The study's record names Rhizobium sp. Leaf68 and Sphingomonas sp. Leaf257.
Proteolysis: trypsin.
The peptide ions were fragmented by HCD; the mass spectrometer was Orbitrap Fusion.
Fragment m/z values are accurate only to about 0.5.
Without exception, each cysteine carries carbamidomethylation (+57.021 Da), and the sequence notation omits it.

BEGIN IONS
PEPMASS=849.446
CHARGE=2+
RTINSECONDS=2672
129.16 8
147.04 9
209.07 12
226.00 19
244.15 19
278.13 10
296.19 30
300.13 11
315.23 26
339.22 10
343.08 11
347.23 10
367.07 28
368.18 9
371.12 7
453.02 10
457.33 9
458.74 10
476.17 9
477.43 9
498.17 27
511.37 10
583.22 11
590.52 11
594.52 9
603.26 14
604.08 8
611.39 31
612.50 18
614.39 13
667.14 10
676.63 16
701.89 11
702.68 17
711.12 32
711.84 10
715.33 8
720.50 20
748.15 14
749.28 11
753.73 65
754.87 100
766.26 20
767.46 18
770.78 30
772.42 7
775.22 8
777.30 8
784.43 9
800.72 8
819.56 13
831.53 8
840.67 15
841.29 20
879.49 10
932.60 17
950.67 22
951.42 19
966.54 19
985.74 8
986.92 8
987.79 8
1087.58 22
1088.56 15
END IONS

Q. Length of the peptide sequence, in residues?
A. It contains 15 residues.

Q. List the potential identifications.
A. TGHAMLHALYQQSLK
ID confidence: 0.99

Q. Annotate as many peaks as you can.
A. {"y_1 +K": 147.04, "y_3 +SL": 347.23, "y_5 +QQ": 603.26, "y_6 +Y": 766.26, "y_7 +L": 879.49, "y_8 +A": 950.67, "y_9 +H": 1087.58, "y_12^2 +AML": 701.89, "y_13^2 +H": 770.78, "b_3 +TGH": 296.19, "b_4 +A": 367.07, "b_5 +M": 498.17, "b_6 +L": 611.39, "b_8 +HA": 819.56, "y_1-H2O": 129.16, "y_4-H2O": 457.33, "b_3-H2O": 278.13, "a_4": 339.22, "a_6": 583.22, "b_9 or y_8-H2O": 932.60, "prec-H2O^2": 840.67, "b_4 iso1": 368.18, "y_9 iso1": 1088.56}

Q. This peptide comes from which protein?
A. Succinate dehydrogenase flavoprotein subunit (sdhA, A0ABU5LS17, Sphingomonas sanguinis), residues 147 to 161 (shared; other genes: 6).

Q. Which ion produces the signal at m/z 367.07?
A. m/z 367.07 is labelled b_4, which refers to the first 4 residues (TGHA), charge 1+.

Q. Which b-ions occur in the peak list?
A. b3, b4, b5, b6 and b8.